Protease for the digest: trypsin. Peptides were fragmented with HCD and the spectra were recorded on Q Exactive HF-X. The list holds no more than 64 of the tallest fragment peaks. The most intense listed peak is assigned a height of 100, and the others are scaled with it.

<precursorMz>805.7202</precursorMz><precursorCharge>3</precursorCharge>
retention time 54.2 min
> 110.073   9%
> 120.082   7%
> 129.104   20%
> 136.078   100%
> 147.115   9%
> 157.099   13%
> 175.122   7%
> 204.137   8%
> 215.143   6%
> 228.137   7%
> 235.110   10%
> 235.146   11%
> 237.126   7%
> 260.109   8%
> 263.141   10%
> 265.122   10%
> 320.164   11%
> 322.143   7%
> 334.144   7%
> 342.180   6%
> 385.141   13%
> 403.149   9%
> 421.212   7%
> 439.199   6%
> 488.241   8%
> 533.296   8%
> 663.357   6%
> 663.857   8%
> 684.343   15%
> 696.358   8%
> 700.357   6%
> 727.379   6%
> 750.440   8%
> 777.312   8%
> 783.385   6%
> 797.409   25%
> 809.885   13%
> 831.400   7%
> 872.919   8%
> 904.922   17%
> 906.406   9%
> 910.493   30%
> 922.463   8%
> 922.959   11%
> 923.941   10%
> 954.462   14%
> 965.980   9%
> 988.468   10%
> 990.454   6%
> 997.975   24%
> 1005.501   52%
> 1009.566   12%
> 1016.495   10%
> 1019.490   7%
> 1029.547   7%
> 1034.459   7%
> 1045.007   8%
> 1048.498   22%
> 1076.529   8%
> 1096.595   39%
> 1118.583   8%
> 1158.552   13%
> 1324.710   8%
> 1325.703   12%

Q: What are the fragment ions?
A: imm H = 110.073 | imm F = 120.082 | a2 = 129.104 | imm Y = 136.078 | y1 = 147.115 | b2 = 157.099 | int NL = 228.137 | int YT-CO = 237.126 | int YT = 265.122 | b3 = 320.164 | int GYT = 322.143 | int SVM[Oxidation] = 334.144 | b4 = 421.212 | y12^2 = 700.357 | y14^2 = 831.400 | y15-CH4SO^2 = 872.919 | y15^2 = 904.922 | y16-CH4SO^2 = 922.463 | y16-CH4SO^2 13C = 922.959 | y16^2 = 954.462 | y17-CH4SO^2 = 965.980 | y8-NH3 = 988.468 | y17^2 = 997.975 | y8 = 1005.501 | y18-CH4SO^2 = 1016.495 | y18^2 = 1048.498 | y9 = 1118.583 | y20^2 = 1158.552

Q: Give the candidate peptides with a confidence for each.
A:
#1 VGYTSVM[Oxidation]FDGSHLPFEENLEK [0.99]
Likely interfering peptide: EGTDISVITYGAMVR (2+, m/z 806.41): y1 = 175.122 | b4 = 403.149 | y5 = 533.296 | y6 = 696.358 | y7 = 797.409 | y8 = 910.493 | y9 = 1009.566 | y10 = 1096.595 | y12 = 1324.710